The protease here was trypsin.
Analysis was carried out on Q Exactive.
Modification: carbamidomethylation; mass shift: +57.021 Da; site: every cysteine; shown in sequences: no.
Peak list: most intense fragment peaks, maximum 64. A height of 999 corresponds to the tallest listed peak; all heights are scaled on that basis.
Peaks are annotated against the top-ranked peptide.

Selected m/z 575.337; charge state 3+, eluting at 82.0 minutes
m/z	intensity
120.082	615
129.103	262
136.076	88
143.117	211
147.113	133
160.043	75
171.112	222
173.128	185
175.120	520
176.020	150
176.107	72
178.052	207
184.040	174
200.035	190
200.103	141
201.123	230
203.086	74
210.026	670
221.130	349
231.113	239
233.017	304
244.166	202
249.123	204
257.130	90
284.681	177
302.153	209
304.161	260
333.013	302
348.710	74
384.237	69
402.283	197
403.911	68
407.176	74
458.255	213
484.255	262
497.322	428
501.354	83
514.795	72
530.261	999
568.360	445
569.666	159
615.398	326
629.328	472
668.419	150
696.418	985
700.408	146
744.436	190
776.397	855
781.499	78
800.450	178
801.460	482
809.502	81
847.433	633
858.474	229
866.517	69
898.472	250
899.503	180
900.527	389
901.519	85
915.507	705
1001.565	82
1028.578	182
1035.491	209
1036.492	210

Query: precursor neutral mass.
Take the m/z, subtract 1.00728, multiply what remains by 3, and you get 1722.989 Da.

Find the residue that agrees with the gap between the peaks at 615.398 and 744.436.
A difference of 129.038 is observed; it matches glutamate (E), residue mass 129.043.

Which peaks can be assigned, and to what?
y1 +R (175.120), y3 +VK (402.283), y4 +V (501.354), y5 +N (615.398), y6 +E (744.436), y7 +N (858.474), y8 +G (915.507), y8^2 (458.255), y9 +I (1028.578), y9^2 (514.795), b3 +RQV (384.237), b4 +I (497.322), b5 +A (568.360), b5^2 (284.681), b6 +Q (696.418), b6^2 (348.710), b7 +I (809.502), b8 +G (866.517), y8-17 (898.472), a6 (668.419), p-17^3 (569.666)

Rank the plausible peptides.
RQVIAQIGNENVVKR [almost certain, 99%]

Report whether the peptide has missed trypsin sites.
n = 2; after R1 and K14.

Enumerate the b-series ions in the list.
b3, b4, b5, b6, b7 and b8.

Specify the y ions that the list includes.
y1, y3, y4, y5, y6, y7, y8 and y9.

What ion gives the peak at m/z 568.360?
m/z 568.360: b5, the first 5 residues (RQVIA), charge 1+.